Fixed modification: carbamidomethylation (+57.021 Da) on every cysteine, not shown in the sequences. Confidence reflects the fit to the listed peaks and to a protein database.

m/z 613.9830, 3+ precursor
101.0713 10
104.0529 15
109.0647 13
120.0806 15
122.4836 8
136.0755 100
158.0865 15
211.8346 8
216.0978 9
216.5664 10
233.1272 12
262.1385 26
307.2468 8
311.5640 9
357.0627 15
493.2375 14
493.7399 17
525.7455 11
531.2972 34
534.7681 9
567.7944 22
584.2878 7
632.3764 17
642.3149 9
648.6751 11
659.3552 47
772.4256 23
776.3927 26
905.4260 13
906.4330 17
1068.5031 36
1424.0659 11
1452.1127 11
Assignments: 136.0755 -> immonium Y; 659.3552 -> b6; 1068.5031 -> y8; 531.2972 -> b5; 262.1385 -> y2; 776.3927 -> y6; 772.4256 -> b7; 104.0529 -> immonium M; 905.4260 -> y7; 525.7455 -> y8-18(2+); 101.0713 -> immonium Q
Candidate: KVTAMQLYECQLIDK (90%)
Mods: only the fixed ones; Theoretical neutral mass: 1838.9270 Da; Precursor mass error: +0.1 ppm; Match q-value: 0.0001; Observed mass: 1838.927 Da; Order not fixed by the main ion series: K1-M5, C10-I13, D14-K15

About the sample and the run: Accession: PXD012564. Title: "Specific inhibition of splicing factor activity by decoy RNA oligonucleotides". Organism(s): Homo sapiens. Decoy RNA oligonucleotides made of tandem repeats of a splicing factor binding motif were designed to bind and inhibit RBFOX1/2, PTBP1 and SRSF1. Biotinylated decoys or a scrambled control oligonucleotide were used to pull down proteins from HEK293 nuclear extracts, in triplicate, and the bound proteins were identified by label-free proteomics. Experimental condition: strain: HEK293; material: nuclear extract; extract: biotinylated RNA oligonucleotide pull-down. Proteins were cut into peptides with trypsin. Acquisition instrument: Q Exactive. Multiply charged fragments may be listed at their singly charged m/z, since the data were charge-deconvoluted.